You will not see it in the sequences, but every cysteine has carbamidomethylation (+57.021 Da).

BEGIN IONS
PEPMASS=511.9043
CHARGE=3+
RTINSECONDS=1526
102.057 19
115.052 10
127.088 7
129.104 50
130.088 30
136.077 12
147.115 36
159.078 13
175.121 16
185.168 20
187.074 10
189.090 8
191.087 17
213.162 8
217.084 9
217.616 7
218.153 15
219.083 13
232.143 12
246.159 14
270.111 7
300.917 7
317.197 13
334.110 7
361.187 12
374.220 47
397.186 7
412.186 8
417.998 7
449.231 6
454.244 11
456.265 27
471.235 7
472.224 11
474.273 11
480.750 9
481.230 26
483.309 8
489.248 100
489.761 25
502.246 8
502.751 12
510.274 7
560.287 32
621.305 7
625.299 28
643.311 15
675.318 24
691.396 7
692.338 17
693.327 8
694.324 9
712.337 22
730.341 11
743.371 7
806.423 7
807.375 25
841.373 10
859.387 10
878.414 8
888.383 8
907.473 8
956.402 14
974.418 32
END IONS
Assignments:
175.121	y1
246.159	y2
317.197	y3
374.220	y4
489.248	y5
560.287	y6
675.318	y7
643.311	b5
730.341	b6
859.387	b7
974.418	b8
472.224	y5-NH3
397.186	b3-H2O
510.274	b4-H2O
625.299	b5-H2O
712.337	b6-H2O
841.373	b7-H2O
956.402	b8-H2O
102.057	a1
159.078	int. DA-CO
187.074	int. DA
189.090	int. SE-CO
217.084	int. SE
Match: EERLDSEDAN[+0.9840]GAAR
Confidence in the match: confident
Not ruled out: none
Modifications: deamidation on N10 | Mass error: +13.5 ppm | Share of listed intensity explained: 46% | Cleavages seen: 9 of 13 | Species: Carnobacterium maltaromaticum

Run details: Protease: trypsin. The measurements used Q Exactive HF-X as the mass spectrometer and HCD for fragmentation.